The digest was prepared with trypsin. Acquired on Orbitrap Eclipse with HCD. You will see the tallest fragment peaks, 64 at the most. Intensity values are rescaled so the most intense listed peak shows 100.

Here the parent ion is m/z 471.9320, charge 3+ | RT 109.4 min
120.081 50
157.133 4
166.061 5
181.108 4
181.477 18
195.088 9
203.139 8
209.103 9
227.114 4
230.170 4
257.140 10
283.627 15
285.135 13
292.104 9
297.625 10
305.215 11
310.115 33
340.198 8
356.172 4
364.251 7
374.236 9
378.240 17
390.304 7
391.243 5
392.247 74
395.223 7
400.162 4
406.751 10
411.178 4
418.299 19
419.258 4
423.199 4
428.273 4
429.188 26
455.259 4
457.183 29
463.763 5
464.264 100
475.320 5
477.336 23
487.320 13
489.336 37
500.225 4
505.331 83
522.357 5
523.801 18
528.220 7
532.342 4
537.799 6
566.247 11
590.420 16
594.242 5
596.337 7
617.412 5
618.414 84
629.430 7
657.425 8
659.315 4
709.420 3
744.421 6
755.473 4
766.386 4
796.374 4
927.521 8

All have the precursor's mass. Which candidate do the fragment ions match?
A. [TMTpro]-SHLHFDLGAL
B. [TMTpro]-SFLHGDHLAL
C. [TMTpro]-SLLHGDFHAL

C, [TMTpro]-SLLHGDFHAL. Ion matches (b and y): 3 for A, 2 for B and 13 for C.

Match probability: 0.99
Peak identities:
* 120.081 = imm. F
* 181.108 = int. HA-CO
* 195.088 = int. HG
* 203.139 = y2
* 209.103 = int. HA
* 257.140 = int. FH-CO
* 285.135 = int. FH
* 305.215 = whole tag
* 310.115 = int. HGD
* 340.198 = y3
* 356.172 = int. FHA
* 364.251 = a1
* 378.240 = b4++
* 392.247 = b1
* 400.162 = int. DFH
* 406.751 = b5++
* 423.199 = int. LHGD
* 455.259 = b6-H2O++
* 457.183 = int. HGDF
* 464.264 = b6++
* 477.336 = a2
* 487.320 = b2-H2O
* 505.331 = b2
* 537.799 = b7++
* 590.420 = a3
* 618.414 = b3
* 659.315 = y6
* 755.473 = b4
* 796.374 = y7
* 927.521 = b6